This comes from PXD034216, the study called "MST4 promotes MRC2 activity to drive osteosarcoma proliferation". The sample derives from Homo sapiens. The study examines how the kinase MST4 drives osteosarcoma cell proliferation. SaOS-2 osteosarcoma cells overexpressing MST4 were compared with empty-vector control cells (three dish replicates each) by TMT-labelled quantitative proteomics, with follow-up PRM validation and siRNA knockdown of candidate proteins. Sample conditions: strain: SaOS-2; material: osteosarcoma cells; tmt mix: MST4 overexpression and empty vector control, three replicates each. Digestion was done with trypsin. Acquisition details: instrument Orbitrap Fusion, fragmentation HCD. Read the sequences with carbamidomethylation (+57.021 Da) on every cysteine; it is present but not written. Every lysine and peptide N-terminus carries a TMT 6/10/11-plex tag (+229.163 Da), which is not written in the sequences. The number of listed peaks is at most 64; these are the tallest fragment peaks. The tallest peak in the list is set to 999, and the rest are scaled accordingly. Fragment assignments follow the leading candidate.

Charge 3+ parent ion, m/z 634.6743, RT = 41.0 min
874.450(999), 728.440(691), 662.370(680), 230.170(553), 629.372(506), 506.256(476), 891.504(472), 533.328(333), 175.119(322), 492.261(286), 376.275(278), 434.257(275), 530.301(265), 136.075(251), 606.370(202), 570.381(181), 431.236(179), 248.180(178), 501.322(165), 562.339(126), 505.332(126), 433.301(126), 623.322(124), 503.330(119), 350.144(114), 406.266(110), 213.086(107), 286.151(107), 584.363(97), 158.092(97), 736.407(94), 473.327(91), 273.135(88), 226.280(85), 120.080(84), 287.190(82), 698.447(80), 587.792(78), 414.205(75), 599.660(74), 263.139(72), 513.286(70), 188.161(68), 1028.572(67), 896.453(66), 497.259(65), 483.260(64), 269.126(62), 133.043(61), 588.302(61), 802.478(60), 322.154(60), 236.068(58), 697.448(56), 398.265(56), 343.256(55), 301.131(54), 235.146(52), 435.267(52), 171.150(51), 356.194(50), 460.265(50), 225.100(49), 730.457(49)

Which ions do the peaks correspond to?
  175.12 y1
  431.24 y4
  530.30 y5
  629.37 y6
  728.44 y7
  891.50 y8
  287.19 b1
  434.26 b2
  533.33 b3
  662.37 b4
  874.45 b6
  506.26 b7(2+)
  587.79 b8(2+)
  158.09 y1-NH3
  286.15 y2-NH3
  414.21 y4-NH3
  406.27 a2
  505.33 a3
  213.09 internal-PD
  263.14 internal-YV
  273.14 internal-HY-CO
  301.13 internal-HY
  350.14 internal-PDH
  356.19 internal-VGAQ
  120.08 immonium F
  136.08 immonium Y
  230.17 intact tag

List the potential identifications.
GFVEPDHYVVVGAQR (99%)

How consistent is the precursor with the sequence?
Computed m/z 634.6739, giving +0.6 ppm error.